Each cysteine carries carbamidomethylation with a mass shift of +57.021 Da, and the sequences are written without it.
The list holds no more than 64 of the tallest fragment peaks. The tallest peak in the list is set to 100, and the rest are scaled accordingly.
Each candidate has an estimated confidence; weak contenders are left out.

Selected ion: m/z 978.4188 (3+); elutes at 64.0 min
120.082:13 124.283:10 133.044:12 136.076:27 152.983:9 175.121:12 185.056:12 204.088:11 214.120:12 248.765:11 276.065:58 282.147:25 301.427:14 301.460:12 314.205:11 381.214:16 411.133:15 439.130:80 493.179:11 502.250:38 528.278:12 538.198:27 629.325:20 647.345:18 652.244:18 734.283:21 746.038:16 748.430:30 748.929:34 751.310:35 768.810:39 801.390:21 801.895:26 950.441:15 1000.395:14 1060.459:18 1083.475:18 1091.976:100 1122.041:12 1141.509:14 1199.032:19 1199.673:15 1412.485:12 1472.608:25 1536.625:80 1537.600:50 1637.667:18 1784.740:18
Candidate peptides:
1) CDYVNVPTTVFTPM[+15.9949]EYGSCGHPEEK, probability 90%
Precursor mass error: -0.3 ppm; Matched intensity: 59%; Protein: thioredoxin-disulfide reductase (NADPH) (txnrd3, A0A8M1PCD1); Organism: Danio rerio; Observed mass: 2932.235 Da; Residues whose order the peaks leave open: C1-D2, P7-V10, P13-H21, P22-K25
Peak labels: 120.082 (Imm-F) | 133.044 (a1) | 136.076 (Imm-Y) | 214.120 (internal VN) | 276.065 (b2) | 411.133 (a3) | 439.130 (b3) | 502.250 (y4) | 538.198 (b4) | 647.345 (internal PTTVFT) | 652.244 (b5) | 734.283 (b6-NH3) | 751.310 (b6) | 768.810 (y13(2+)) | 1083.475 (y19-NH3(2+)) | 1091.976 (y19(2+)) | 1141.509 (y20(2+)) | 1472.608 (y13-CH4SO) | 1536.625 (y13) | 1637.667 (y14) | 1784.740 (y15)

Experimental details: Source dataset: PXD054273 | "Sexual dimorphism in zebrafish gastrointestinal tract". The sample originates from Danio rerio. Sample details: material: gastrointestinal tract. Protein digestion was performed with trypsin. Mass spectrometer Q Exactive HF, fragmentation HCD.